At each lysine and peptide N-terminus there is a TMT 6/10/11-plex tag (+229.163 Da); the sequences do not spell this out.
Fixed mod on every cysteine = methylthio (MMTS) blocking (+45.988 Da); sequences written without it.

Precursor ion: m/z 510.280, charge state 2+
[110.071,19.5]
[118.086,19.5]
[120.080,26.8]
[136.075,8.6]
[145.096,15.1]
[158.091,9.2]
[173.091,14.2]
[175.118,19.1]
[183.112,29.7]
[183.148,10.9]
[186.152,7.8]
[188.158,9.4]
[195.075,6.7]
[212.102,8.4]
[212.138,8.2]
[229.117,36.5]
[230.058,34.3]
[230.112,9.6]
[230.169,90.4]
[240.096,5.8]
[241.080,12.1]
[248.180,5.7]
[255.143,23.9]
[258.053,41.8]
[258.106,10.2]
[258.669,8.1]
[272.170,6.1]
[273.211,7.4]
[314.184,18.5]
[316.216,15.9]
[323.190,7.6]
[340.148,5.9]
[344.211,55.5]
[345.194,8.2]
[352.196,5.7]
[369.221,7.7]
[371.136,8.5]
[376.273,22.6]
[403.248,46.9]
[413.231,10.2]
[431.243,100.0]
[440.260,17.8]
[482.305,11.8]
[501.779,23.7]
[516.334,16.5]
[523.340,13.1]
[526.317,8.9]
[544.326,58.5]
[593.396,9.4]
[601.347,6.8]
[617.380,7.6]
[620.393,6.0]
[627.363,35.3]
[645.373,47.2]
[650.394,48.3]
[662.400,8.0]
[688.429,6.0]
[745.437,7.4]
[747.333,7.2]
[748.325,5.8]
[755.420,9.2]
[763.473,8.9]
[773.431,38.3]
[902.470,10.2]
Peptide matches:
1) NSLTQEV (confidence 99%)
Modifications: only the fixed ones | Measured neutral mass: 1018.545 Da | Residues the ladder does not order: none
Peak annotations: 118.086: y1; 212.102: int TQ-H2O; 229.117: y2-H2O; 230.112: int TQ; 230.169: whole tag; 240.096: int QE-H2O; 258.106: int QE; 316.216: a1; 344.211: b1; 403.248: a2; 413.231: b2-H2O; 431.243: b2; 516.334: a3; 526.317: b3-H2O; 544.326: b3; 617.380: a4; 627.363: b4-H2O; 645.373: b4; 745.437: a5; 755.420: b5-H2O; 773.431: b5; 902.470: b6

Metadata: Species listed for the study: Mus musculus and Rattus norvegicus. Peptides were generated by digestion with trypsin. The measurements were made on Q Exactive HF.